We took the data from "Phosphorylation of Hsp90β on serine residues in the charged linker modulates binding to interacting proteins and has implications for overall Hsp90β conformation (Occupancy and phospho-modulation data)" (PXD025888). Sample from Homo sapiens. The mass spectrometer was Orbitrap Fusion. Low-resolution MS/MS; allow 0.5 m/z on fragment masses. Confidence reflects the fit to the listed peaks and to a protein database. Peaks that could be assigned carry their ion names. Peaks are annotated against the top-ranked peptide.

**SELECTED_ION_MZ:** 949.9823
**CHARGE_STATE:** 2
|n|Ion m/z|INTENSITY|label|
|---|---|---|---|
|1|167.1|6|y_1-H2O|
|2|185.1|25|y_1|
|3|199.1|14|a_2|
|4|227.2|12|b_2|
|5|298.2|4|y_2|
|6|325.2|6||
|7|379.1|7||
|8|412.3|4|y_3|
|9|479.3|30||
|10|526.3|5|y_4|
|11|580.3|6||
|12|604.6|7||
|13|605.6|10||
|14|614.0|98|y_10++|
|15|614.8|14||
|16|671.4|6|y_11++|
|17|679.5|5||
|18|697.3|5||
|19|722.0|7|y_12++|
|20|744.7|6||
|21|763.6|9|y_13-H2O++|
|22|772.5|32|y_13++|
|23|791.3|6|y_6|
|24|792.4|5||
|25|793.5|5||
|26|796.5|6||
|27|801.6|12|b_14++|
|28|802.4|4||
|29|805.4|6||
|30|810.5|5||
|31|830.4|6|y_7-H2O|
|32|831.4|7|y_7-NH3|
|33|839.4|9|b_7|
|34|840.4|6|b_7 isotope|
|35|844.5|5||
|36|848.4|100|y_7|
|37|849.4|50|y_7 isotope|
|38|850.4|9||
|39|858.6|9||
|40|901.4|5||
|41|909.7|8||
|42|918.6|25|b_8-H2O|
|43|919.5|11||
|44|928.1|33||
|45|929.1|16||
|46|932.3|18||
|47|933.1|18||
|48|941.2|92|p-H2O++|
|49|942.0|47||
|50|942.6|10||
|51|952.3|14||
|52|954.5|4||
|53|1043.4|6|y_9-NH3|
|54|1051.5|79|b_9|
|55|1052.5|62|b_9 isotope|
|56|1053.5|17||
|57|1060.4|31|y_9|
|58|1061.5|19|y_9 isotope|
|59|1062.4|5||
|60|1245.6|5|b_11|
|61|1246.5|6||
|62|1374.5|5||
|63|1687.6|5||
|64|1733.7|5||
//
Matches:
#1 LLETTDR[+10.0083]PDGHQNNLR[+10.0083], probability 99%
Modifications: a heavy SILAC label on R7 and a heavy SILAC label on R16
Formula: C65[13C]12H127N19[15N]8O28
Monoisotopic mass: 1897.9509 Da
Source protein: Importin subunit beta-1 (KPNB1, Q14974)
Location: 510-525
Protein's organism: Homo sapiens
Measured neutral mass: 1897.950 Da
Order not shown by the fragments: P8-D9